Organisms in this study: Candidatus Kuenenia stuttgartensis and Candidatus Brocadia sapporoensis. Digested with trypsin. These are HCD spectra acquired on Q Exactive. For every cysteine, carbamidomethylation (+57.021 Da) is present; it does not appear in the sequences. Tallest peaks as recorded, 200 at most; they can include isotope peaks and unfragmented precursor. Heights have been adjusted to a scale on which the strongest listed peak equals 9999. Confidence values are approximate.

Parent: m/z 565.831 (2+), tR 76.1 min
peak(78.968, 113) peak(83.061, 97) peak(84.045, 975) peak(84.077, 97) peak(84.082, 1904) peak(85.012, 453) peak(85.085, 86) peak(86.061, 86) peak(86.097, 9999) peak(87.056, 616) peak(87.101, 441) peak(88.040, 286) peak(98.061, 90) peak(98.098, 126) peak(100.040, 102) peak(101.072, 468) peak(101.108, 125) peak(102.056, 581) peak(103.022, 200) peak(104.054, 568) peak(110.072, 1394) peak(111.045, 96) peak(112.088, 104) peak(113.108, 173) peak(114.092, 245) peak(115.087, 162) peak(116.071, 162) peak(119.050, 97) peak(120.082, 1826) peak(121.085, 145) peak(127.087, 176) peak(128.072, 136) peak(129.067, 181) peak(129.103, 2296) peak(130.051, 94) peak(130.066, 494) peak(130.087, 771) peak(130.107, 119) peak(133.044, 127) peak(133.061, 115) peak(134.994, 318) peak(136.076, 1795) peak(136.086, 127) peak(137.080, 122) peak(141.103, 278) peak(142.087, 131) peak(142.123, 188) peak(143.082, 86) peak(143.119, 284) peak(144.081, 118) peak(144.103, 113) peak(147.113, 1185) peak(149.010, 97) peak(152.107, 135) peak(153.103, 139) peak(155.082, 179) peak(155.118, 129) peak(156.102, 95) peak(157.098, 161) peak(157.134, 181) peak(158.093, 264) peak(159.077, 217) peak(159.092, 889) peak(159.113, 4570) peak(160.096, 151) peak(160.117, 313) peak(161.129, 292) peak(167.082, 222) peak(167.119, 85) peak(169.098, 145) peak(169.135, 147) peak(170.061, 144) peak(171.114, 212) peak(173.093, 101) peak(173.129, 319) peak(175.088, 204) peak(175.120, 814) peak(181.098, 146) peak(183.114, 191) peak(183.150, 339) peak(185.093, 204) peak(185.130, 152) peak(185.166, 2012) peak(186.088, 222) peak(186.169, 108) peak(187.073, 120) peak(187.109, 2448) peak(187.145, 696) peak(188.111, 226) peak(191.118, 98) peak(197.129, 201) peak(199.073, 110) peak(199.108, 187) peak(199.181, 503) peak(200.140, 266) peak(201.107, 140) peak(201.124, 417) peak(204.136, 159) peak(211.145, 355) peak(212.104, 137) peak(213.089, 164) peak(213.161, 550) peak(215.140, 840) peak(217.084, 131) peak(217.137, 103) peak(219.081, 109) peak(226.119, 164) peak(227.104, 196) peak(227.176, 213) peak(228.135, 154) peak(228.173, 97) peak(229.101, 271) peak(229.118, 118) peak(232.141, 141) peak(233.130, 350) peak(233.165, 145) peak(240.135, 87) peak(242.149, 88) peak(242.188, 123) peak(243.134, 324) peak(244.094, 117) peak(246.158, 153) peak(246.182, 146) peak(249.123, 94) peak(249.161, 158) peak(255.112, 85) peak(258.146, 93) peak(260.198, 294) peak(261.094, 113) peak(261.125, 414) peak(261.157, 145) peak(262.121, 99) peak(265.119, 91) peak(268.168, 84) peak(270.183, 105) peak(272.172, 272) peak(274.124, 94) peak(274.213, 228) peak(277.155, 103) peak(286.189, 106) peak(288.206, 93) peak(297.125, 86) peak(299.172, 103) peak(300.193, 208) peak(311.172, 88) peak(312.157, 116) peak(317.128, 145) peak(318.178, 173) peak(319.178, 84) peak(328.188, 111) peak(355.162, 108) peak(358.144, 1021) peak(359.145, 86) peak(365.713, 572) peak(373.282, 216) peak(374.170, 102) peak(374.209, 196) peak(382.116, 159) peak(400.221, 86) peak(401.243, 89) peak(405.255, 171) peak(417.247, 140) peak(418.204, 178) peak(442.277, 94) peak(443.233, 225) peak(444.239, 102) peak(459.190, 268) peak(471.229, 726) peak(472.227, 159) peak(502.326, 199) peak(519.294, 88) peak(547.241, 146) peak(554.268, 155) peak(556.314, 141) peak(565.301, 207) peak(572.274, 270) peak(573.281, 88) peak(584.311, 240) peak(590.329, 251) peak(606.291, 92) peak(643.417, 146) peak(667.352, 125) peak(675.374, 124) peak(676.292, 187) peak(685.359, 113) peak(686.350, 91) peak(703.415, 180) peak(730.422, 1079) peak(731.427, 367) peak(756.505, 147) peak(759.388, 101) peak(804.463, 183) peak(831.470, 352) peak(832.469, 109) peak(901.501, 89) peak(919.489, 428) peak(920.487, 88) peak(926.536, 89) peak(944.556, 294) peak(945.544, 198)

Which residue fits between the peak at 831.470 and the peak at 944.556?
Spacing 113.086 -> leucine or isoleucine (L/I), residue mass 113.084.

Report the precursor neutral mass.
1129.647 Da, where the mass equals 2 times (m/z − 1.00728).

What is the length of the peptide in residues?
It has 10 residues.

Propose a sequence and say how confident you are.
SVLTPMEILK
Confidence in the match: 99%

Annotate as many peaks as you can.
- immonium L/I, 86.097
- a2, 159.113
- b2, 187.109
- y1-H2O, 129.103
- immonium K-NH3, 84.082
- y1, 147.113
- y6, 730.422
- internal-PME, 358.144
- immonium E-H2O, 84.045
- y1-NH3, 130.087
- internal-PMEI, 471.229
- immonium E, 102.056
- y6²⁺, 365.713
- immonium M, 104.054
- immonium L/I 13C, 87.101
- y6 13C, 731.427
- y7, 831.470
- a2 13C, 160.117
- y8, 944.556
- y2, 260.198
- internal-TPME, 459.190
- internal-PMEIL, 584.311
- b2 13C, 188.111
- internal-LTPM, 443.233
- y3, 373.282
- b3, 300.193
- y4, 502.326
- b2-H2O, 169.098
- immonium K, 101.108
- y2-H2O, 242.188
- y7 13C, 832.469
- internal-LTPM 13C, 444.239
- b4, 401.243
- y8-H2O, 926.536
- immonium K-NH3 13C, 85.085
- internal-PME 13C, 359.145
Probable second peptide in the scan: IPYLLIVGNK (2+, m/z 565.36): b2 211.145, y2 261.157, y3 318.178, b3 374.209, y4 417.247, y6 643.417, y7 756.505